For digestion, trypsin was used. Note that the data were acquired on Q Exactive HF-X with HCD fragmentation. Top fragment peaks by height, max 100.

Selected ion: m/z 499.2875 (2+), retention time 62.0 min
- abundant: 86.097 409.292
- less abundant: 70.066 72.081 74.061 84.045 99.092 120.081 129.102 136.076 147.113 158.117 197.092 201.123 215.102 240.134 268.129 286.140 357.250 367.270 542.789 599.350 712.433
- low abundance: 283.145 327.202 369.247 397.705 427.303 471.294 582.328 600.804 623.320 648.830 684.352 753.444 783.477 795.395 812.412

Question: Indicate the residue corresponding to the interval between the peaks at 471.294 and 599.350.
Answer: The gap equals 128.056 and corresponds to glutamine (Q), which has a residue mass of 128.059.

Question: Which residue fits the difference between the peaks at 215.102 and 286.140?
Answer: The separation is 71.038, consistent with alanine (A) at residue mass 71.037.

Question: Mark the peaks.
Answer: 147.113 (y1), 357.250 (y3), 471.294 (y4), 599.350 (y5), 712.433 (y6), 783.477 (y7), 215.102 (b2), 286.140 (b3), 129.102 (y1-H2O), 582.328 (y5-NH3), 197.092 (b2-H2O), 268.129 (b3-H2O), 623.320 (b6-H2O), 70.066 (immonium P), 74.061 (immonium T), 84.045 (immonium Q-NH3), 86.097 (immonium L/I)

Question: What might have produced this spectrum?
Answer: (ac)-ATAIQNPLK
Match confidence: high

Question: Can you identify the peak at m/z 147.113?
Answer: The peak at m/z 147.113 is y1: the last residue (K), charge 1+.

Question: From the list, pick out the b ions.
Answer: b2 and b3.